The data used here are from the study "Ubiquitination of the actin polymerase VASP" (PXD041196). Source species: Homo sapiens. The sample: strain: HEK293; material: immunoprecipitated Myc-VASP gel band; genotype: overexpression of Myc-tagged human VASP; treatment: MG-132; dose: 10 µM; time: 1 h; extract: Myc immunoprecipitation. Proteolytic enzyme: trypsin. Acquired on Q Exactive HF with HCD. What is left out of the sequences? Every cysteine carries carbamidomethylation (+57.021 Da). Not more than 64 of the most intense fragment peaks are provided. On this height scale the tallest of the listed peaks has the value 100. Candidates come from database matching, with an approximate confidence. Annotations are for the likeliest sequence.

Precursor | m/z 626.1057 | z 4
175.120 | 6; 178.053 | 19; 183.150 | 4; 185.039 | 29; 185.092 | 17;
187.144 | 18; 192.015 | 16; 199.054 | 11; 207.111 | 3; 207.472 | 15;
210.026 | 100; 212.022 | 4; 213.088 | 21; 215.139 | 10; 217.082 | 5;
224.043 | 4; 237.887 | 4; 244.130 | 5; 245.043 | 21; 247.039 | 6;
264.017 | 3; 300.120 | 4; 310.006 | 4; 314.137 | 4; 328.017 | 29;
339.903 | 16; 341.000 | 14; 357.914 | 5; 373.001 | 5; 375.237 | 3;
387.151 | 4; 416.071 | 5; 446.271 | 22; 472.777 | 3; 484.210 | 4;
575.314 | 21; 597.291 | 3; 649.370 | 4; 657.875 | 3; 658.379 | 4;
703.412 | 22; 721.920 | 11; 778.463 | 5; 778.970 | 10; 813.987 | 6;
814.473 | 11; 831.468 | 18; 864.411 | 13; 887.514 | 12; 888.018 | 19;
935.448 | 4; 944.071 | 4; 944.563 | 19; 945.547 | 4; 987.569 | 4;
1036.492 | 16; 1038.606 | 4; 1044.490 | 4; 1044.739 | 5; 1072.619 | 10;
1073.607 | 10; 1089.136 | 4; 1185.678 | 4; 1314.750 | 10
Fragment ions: 175.120 y1, 375.237 y3, 446.271 y4, 575.314 y5, 703.412 y6, 831.468 y7, 944.563 y8, 472.777 y8(2+), 1072.619 y9, 1185.678 y10, 1314.750 y11, 657.875 y11(2+), 721.920 y12(2+), 778.463 y13(2+), 813.987 y14(2+), 887.514 y15(2+), 944.071 y16(2+), 987.569 y17(2+), 649.370 y11-NH3(2+), 597.291 b6-H2O, 183.150 a2, 314.137 internal PDT, 658.379 y11(2+) isotope, 778.970 y13(2+) isotope, 888.018 y15(2+) isotope
Top candidate: LPDTTSIFALKEIQLQKEASLR - very high
Modifications: none
Calculated monoisotopic mass: 2500.3901 Da
Backbone bonds with an ion: 16 of 21
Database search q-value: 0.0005
Protein match: Cyclin-dependent kinase 16 (CDK16, Q00536)
Location: 456-477
Species: Homo sapiens